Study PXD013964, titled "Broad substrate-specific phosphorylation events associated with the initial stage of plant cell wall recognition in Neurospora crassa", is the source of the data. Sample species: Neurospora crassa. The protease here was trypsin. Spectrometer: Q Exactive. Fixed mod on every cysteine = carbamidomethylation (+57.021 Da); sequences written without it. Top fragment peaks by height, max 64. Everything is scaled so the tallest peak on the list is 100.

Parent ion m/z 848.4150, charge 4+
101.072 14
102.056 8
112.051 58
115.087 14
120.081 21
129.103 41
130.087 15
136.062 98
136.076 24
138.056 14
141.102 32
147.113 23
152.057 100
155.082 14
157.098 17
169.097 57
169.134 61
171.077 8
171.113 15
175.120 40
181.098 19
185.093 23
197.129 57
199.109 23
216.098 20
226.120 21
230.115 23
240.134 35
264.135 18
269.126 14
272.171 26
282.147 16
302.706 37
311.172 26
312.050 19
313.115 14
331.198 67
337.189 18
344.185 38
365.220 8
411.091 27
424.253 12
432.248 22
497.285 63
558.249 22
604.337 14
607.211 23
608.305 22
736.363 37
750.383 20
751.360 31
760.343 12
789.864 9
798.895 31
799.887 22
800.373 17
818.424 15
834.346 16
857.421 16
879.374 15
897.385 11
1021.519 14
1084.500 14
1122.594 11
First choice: NDT(ph)PVVQPTTSTAPVPAPAAATTTTTNTTATPSK [0.90]
PTMs: phosphorylation on T3
Formula: C140H233N38O57P
Calculated monoisotopic mass: 3389.6239 Da
Bond coverage: 8 of 33
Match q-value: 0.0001
Protein match: Peroxin 22-like protein (NCU03549, Q1K4L9)
Location: 124-157
Organism: Neurospora crassa
Order not fixed by the main ion series: N1-T3, P4-V5, V6-Q7, P8-T24, T25-T28, T29-A30, P32-S33
Ions assigned:
101.072 14 Imm-Q
102.056 8 n/a
112.051 58 n/a
115.087 14 n/a
120.081 21 n/a
129.103 41 y1-H2O
130.087 15 y1-NH3
136.062 98 n/a
136.076 24 n/a
138.056 14 n/a
141.102 32 n/a
147.113 23 y1
152.057 100 n/a
155.082 14 n/a
157.098 17 y3-H2O 2+
169.097 57 n/a
169.134 61 n/a
171.077 8 n/a
171.113 15 n/a
175.120 40 n/a
181.098 19 n/a
185.093 23 n/a
197.129 57 n/a
199.109 23 n/a
216.098 20 n/a
226.120 21 n/a
230.115 23 n/a
240.134 35 internal-APA
264.135 18 n/a
269.126 14 n/a
272.171 26 n/a
282.147 16 n/a
302.706 37 n/a
311.172 26 internal-APAA
312.050 19 n/a
313.115 14 b3-H3PO4
331.198 67 y3
337.189 18 internal-PAPA
344.185 38 y7-H2O 2+
365.220 8 internal-APVP
411.091 27 b3
424.253 12 internal-PVVQ
432.248 22 y4
497.285 63 n/a
558.249 22 n/a
604.337 14 y6
607.211 23 b5
608.305 22 b6-H3PO4
736.363 37 b7-H3PO4
750.383 20 n/a
751.360 31 n/a
760.343 12 n/a
789.864 9 n/a
798.895 31 n/a
799.887 22 n/a
800.373 17 n/a
818.424 15 n/a
834.346 16 b7
857.421 16 n/a
879.374 15 n/a
897.385 11 n/a
1021.519 14 y10
1084.500 14 n/a
1122.594 11 n/a